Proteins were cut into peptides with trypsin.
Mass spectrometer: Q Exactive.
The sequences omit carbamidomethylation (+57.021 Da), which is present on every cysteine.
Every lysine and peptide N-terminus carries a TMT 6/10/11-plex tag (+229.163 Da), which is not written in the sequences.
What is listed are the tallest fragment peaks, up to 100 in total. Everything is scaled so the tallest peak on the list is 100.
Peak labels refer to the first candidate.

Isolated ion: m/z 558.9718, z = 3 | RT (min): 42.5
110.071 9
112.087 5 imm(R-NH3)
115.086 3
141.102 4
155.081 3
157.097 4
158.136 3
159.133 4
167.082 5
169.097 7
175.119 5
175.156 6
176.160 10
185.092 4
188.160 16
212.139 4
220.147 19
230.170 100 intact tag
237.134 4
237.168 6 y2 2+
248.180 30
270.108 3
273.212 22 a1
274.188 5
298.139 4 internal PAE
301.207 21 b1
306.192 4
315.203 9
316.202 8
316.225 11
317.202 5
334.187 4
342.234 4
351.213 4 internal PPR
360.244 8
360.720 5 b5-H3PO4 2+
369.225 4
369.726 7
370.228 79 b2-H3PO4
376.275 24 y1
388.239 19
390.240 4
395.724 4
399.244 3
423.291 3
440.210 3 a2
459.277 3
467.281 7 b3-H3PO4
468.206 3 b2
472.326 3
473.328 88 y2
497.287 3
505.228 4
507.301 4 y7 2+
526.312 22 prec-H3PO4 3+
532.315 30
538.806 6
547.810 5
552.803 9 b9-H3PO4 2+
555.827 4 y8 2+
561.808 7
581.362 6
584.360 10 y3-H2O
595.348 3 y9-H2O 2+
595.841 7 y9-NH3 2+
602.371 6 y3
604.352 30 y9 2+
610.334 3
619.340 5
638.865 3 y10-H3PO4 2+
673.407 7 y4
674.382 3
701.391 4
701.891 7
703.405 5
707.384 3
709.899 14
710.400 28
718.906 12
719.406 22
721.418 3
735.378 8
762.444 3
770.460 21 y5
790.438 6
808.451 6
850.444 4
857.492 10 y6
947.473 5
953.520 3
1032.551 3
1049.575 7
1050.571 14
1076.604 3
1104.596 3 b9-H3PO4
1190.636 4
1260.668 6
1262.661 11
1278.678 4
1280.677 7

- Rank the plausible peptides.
  AS[Phospho]PPRSPAEPK - 0.99

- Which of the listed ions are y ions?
  y1, y2, y3, y4, y5, y6, y7, y8 and y9.

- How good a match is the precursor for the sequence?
  By calculation the m/z is 558.9709, which means an error of +1.7 ppm.

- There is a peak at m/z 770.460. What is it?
  The peak at m/z 770.460 is assigned to y5, which represents the last 5 residues (PAEPK), charge 1+.